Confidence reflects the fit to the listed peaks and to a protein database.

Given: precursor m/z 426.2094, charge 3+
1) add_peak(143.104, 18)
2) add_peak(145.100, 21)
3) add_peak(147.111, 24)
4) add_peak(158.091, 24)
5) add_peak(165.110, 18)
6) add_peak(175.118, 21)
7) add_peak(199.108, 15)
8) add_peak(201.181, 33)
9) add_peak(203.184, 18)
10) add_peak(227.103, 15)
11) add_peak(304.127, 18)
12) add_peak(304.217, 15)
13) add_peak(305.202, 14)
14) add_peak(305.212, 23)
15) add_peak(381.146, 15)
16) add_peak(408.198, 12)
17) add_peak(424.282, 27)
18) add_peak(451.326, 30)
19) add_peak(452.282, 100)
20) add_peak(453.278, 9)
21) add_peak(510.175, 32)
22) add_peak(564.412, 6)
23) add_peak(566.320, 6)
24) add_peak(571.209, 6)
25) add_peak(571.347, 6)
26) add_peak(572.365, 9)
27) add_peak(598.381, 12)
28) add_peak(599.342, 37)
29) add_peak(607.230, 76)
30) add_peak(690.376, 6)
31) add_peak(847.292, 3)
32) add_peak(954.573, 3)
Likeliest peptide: [+304.2054]-FFAPEC[+45.9877]GR (near certain, 98%)
Formula: C50[13C]7H85N14[15N]O14S2
Monoisotopic mass: 1275.6047 Da
Explained intensity: 56%
Bond coverage: 5 of 7
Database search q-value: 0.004
Taxon: Homo sapiens
Peak identities:
452.282 b1
607.230 y5
599.342 b2
510.175 y4
424.282 a1
158.091 y1-NH3
305.212 tag ion
175.118 y1
199.108 internal-PE-CO
227.103 internal-PE
571.347 a2

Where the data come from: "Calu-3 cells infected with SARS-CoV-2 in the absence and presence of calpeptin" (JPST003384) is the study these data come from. Organism(s): Homo sapiens. Recorded for this sample: strain: Calu-3; material: cells. Proteolysis was carried out with trypsin. Instrument of acquisition: TripleTOF 5600.